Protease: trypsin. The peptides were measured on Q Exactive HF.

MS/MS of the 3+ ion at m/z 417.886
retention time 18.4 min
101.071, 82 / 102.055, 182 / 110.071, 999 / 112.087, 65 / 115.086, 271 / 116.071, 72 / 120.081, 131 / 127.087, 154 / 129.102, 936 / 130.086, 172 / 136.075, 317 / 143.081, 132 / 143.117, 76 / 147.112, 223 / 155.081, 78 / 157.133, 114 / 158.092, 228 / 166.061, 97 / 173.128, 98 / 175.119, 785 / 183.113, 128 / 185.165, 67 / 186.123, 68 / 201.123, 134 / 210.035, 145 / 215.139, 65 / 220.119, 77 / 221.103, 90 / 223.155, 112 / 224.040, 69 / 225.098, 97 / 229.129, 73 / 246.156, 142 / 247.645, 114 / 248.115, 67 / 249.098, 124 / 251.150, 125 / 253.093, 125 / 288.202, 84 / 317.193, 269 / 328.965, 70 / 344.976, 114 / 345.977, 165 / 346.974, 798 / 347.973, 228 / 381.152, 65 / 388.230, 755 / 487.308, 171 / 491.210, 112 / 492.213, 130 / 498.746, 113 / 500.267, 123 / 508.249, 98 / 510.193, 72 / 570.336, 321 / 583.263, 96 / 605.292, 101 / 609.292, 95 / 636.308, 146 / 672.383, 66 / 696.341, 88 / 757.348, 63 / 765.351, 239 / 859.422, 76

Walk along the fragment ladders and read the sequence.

The precursor is at m/z 417.886, its charge is 3+, and its neutral mass is 1250.636 Da.

With water plus a proton (19.018) as the starting point, the y ladder from the C-terminus reads:
y1 175.119: +156.101 = R
y2 246.156: +71.037 = A
y3 317.193: +71.037 = A
y4 388.230: +71.037 = A
y(n) 859.422: +471.192 = a gap of unknown composition
MH+ - last y ion: 392.22 = a gap of unknown composition

b series, N-terminal residue first, counted from a proton (1.007):
b2 143.081: +142.074 = perhaps A + A
b(n) 508.249: +365.168 = a gap of unknown composition
b(n) 636.308: +128.059 = Q
b(n) 765.351: +129.043 = E

From b 143.081, y 859.422 and the neutral mass: 250.15 = a gap that may be H + L/I (this step gives no order)
From b 508.249, y 859.422 and the neutral mass: 115.02 = D
From b 765.351, y 388.230 and the neutral mass: 99.07 = V

So far the sequence reads [gap 142.074][gap 250.15]DQEVAAAR, with masses in place of the unread parts.

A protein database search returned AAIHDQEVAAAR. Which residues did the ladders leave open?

The gap of 142.074 is AA, calculated 142.074.
The gap of 250.15 is IH, calculated 250.143.
Its calculated mass is 1250.637 Da, and the precursor gives 1250.636.

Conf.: 0.99
Peak annotations: [(101.071, "imm. Q"), (102.055, "imm. E"), (110.071, "imm. H"), (112.087, "imm. R-NH3"), (115.086, "a2"), (143.081, "b2"), (158.092, "y1-NH3"), (175.119, "y1"), (229.129, "y2-NH3"), (246.156, "y2"), (317.193, "y3"), (381.152, "int. HDQ"), (388.230, "y4"), (498.746, "y9²⁺"), (508.249, "b5"), (510.193, "int. HDQE"), (636.308, "b6"), (765.351, "b7"), (859.422, "y8")]